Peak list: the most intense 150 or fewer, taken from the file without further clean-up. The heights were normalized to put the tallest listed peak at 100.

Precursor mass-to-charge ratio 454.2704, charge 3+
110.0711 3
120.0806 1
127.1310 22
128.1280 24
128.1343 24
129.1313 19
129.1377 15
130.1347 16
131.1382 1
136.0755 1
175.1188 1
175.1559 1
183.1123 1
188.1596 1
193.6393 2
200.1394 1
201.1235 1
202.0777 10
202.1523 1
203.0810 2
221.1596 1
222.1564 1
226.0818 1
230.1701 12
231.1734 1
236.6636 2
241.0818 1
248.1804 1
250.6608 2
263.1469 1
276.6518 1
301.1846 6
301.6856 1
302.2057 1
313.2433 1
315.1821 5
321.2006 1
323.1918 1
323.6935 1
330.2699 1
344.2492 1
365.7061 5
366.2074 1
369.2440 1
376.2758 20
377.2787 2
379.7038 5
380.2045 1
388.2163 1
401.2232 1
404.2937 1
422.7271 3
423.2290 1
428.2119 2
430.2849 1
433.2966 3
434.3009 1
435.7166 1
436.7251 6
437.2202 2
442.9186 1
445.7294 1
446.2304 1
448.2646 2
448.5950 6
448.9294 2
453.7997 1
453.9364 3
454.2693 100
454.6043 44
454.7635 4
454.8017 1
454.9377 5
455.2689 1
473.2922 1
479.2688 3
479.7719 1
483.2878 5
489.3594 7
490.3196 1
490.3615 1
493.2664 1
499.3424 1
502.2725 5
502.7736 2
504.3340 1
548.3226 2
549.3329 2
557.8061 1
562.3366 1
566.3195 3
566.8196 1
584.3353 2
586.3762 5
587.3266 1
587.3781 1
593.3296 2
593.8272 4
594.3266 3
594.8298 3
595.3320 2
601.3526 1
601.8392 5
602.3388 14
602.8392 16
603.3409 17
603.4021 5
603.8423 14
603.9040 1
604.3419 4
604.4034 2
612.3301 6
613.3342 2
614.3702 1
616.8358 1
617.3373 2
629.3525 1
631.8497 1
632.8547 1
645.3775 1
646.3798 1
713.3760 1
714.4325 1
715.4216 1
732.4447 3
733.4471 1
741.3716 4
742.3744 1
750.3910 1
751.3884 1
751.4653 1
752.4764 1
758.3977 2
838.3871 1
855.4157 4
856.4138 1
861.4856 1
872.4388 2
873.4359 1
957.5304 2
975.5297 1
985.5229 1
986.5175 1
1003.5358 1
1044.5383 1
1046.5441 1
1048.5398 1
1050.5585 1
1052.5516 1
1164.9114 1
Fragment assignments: 376.2758 (y1+ +K[TMT6plex]) | 489.3594 (y2+ +L) | 603.4021 (y3+ +N) | 302.2057 (y3++) | 732.4447 (y4+ +E) | 861.4856 (y5+ +E) | 975.5297 (y6+ +N) | 193.6393 (b1++ +[TMT6plex]-R) | 250.6608 (b2++ +N) | 629.3525 (b3+ +E) | 315.1821 (b3++) | 758.3977 (b4+ +E) | 379.7038 (b4++) | 872.4388 (b5+ +N) | 436.7251 (b5++) | 985.5229 (b6+ +L) | 493.2664 (b6++) | 586.3762 (y3-NH3+) | 714.4325 (y4-H2O+) | 715.4216 (y4-NH3+) | 483.2878 (b2-NH3+) | 612.3301 (b3-NH3+) | 741.3716 (b4-NH3+) | 855.4157 (b5-NH3+) | 428.2119 (b5-NH3++) | 957.5304 (a6+) | 448.2646 (p-H2O+++) | 448.5950 (p-NH3+++) | 454.2693 (p+++) | 230.1701 (tag ion) | 127.1310 (reporter) | 128.1280 (reporter) | 128.1343 (reporter) | 129.1313 (reporter) | 129.1377 (reporter) | 130.1347 (reporter) | 131.1382 (reporter) | 231.1734 (tag ion isotope) | 377.2787 (y1+ isotope) | 380.2045 (b4++ isotope) | 448.9294 (p-NH3+++ isotope) | 454.6043 (p+++ isotope) | 454.9377 (p+++ 2nd isotope) | 455.2689 (p+++ 3rd isotope) | 490.3615 (y2+ isotope) | 587.3781 (y3-NH3+ isotope) | 613.3342 (b3-NH3+ isotope) | 733.4471 (y4+ isotope) | 742.3744 (b4-NH3+ isotope) | 856.4138 (b5-NH3+ isotope) | 873.4359 (b5+ isotope) | 986.5175 (b6+ isotope)
Hits:
  [TMT6plex]-RNEENLK[TMT6plex] (99%)
Mods: a TMT 6/10/11-plex tag on the N-terminus and a TMT 6/10/11-plex tag on K7 | Molecular formula: C52[13C]8H103N15[15N]2O18 | Theoretical neutral mass: 1359.7876 Da | Matched intensity: 66% | Neutral mass: 1359.789 Da | Cleavage: one end was not made by the enzyme

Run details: Organism of origin: Chryseobacterium sp. P567. Experimental condition: strain: WX1; material: cells; time: 24 h; medium: doxycycline degradation medium. Proteins were digested with trypsin. These are HCD spectra acquired on Orbitrap Exploris 480.